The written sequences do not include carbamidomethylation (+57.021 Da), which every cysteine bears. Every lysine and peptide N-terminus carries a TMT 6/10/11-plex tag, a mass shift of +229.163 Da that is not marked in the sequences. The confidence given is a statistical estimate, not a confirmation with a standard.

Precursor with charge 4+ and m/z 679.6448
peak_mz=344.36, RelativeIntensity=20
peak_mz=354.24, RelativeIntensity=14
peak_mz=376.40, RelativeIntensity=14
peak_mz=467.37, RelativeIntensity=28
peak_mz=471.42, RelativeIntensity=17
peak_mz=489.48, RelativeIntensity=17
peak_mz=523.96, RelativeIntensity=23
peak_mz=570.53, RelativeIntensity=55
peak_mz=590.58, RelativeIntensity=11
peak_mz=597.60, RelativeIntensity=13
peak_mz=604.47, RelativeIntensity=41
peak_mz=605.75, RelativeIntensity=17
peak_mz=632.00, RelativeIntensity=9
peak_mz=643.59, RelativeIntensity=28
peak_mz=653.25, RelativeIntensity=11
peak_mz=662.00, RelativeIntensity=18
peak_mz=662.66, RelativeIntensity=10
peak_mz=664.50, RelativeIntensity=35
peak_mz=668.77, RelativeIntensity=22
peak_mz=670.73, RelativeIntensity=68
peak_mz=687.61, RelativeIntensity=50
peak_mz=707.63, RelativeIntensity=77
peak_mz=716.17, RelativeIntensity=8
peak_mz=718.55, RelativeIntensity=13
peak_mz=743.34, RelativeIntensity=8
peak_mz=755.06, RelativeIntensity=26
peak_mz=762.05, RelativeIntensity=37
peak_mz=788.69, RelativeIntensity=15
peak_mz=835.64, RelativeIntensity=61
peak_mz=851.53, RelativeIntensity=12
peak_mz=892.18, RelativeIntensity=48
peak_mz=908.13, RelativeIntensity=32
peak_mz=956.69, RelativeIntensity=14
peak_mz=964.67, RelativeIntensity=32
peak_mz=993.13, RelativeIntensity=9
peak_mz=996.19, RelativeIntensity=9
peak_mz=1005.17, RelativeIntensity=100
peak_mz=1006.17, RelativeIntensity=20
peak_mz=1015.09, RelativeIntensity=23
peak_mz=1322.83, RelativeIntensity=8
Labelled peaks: none
Best candidate: unknown

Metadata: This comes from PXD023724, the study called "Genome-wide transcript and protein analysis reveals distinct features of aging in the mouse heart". In terms of species, the sample is from Mus musculus. Sample details: strain: Diversity Outbred; material: heart; mixed in run: 10 mice of ages 6, 12 and 18 months, both sexes. Digestion protease: trypsin. Instrument: Orbitrap Fusion; fragmentation: CID. Fragment m/z values are accurate only to about 0.5.